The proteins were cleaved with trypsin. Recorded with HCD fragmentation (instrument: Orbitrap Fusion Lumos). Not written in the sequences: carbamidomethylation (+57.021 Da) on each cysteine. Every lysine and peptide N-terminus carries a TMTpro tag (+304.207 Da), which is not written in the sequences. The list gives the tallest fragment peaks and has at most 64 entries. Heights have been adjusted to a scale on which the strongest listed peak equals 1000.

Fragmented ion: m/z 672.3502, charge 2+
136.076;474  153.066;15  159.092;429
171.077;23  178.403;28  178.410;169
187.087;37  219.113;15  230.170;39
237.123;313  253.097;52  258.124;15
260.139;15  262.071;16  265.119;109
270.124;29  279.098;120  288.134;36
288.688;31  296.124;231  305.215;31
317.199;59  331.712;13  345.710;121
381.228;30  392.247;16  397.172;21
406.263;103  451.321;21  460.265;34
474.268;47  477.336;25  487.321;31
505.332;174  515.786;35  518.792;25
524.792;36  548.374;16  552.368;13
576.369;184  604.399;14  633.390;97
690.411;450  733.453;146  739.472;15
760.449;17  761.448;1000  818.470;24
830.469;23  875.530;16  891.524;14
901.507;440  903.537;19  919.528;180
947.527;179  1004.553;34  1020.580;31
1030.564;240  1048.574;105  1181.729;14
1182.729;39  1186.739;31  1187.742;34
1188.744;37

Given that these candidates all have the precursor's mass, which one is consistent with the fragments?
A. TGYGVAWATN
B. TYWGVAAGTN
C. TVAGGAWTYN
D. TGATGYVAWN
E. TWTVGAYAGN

C, peptide TVAGGAWTYN.

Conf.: 0.99
What each peak is: 761.448: b6 | 136.076: Y immonium | 690.411: b5 | 159.092: W immonium | 237.123: int TY-CO | 1030.564: b8-H2O | 296.124: y2 | 576.369: b3 | 919.528: a7 | 947.527: b7 | 505.332: b2 | 733.453: a6 | 279.098: y2-NH3 | 265.119: int TY | 1048.574: b8 | 406.263: b1 | 633.390: b4 | 288.134: int WT | 305.215: cleaved tag | 1020.580: a8 | 487.321: b2-H2O | 270.124: int WT-H2O | 477.336: a2 | 397.172: y3 | 548.374: a3 | 260.139: int WT-CO | 258.124: int AW